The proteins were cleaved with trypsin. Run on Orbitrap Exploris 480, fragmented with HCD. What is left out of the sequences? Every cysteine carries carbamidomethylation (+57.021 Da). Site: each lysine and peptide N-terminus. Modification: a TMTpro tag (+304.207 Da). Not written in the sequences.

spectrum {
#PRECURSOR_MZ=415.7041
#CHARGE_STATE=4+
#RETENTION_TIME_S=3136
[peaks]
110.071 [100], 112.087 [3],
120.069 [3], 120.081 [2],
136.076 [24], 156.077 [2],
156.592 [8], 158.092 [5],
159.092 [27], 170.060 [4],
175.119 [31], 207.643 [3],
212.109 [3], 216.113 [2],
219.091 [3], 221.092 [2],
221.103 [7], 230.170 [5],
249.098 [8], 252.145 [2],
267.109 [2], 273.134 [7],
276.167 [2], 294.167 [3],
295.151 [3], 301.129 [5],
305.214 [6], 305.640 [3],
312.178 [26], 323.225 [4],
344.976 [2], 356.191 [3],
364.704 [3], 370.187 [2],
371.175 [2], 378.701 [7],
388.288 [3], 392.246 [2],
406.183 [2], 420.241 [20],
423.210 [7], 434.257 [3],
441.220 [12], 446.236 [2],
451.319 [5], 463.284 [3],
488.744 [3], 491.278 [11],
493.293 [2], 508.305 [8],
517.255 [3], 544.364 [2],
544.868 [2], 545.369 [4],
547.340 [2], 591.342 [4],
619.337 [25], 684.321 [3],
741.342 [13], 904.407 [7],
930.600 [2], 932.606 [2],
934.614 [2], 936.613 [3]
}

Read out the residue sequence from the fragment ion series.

A neutral mass of 1658.787 Da follows from the precursor at m/z 415.7041 with charge 4+.

y series, reading in from the C-terminus, initial value water plus a proton (19.018):
y1 175.119: +156.101 = R
y2 312.178: +137.059 = H
y3 441.220: +129.042 = E
y5 684.321: +243.101 = a gap that may be D + Q, or E + N, or G + W (this step gives no order)
y6 741.342: +57.021 = G
y7 904.407: +163.065 = Y
From the last y ion to the intact peptide (MH+): 755.39 = an unread stretch

The b ions, taken from the N-terminus, build up from a proton (1.007):
b1 420.241: +419.234 = D with the terminal +304.21
b2 491.278: +71.037 = A
b3 619.337: +128.059 = Q

Across the two ladders, b 619.337 to the complement of y 904.407: 137.06 = H

So far the sequence reads DAQHYG(243.101 Da)EHR, with masses in place of the unread parts.

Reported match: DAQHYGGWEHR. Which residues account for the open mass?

Gap 243.101 -> GW (243.101)
Whole peptide: calculated 1658.787 Da, measured 1658.787.

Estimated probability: 0.99
Labelled peaks: 110.071 = imm. H; 175.119 = y1; 159.092 = imm. W; 312.178 = y2; 619.337 = b3; 136.076 = imm. Y; 420.241 = b1; 741.342 = y6; 441.220 = y3; 491.278 = b2; 249.098 = int. EH-H2O; 156.592 = y2++; 378.701 = b4++; 423.210 = y3-H2O; 273.134 = int. HY-CO; 904.407 = y7; 305.214 = intact tag; 301.129 = int. HY; 158.092 = y1-NH3; 591.342 = a3; 295.151 = y2-NH3; 463.284 = a2; 684.321 = y5; 212.109 = y3-H2O++; 294.167 = y2-H2O; 488.744 = b6++; 517.255 = b7++; 112.087 = imm. R-NH3; 305.640 = y4-NH3++; 221.092 = int. YG; 392.246 = a1; 267.109 = int. EH; 370.187 = b4-NH3++; 371.175 = y6++